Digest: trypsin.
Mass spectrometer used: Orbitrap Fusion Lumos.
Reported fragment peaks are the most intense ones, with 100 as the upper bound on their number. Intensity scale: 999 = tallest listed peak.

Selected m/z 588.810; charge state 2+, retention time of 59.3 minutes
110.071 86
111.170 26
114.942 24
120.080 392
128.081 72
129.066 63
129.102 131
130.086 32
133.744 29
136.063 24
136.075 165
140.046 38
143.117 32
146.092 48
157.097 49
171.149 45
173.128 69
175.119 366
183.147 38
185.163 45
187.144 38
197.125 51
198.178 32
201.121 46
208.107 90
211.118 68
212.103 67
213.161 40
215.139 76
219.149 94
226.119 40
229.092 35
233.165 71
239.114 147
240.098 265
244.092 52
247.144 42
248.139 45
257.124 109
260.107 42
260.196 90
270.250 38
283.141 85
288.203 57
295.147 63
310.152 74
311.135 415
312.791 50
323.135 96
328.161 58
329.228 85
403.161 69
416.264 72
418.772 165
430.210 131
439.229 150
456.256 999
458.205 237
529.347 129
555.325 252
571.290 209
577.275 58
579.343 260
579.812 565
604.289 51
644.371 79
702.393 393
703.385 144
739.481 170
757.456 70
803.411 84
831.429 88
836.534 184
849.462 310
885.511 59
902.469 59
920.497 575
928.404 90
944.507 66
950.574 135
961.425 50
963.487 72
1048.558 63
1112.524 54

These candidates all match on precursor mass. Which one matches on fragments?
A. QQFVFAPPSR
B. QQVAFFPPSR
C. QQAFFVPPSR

Candidate C, QQAFFVPPSR. b and y ions with a match: 5 for A, 5 for B and 9 for C.

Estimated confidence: 99%
Fragment assignments: 175.119 is y1 +R | 456.256 is y4 +PPS | 555.325 is y5 +V | 702.393 is y6 +F | 849.462 is y7 +F | 920.497 is y8 +A | 1048.558 is y9 +Q | 257.124 is b2 +QQ | 328.161 is b3 +A | 439.229 is y4-NH3 | 239.114 is b2-H2O | 240.098 is b2-NH3 | 310.152 is b3-H2O | 311.135 is b3-NH3 | 458.205 is b4-NH3 | 604.289 is b5-H2O | 579.812 is p-H2O++ | 219.149 is int(FV-CO) | 247.144 is int(FV) | 295.147 is int(FF) | 120.080 is imm F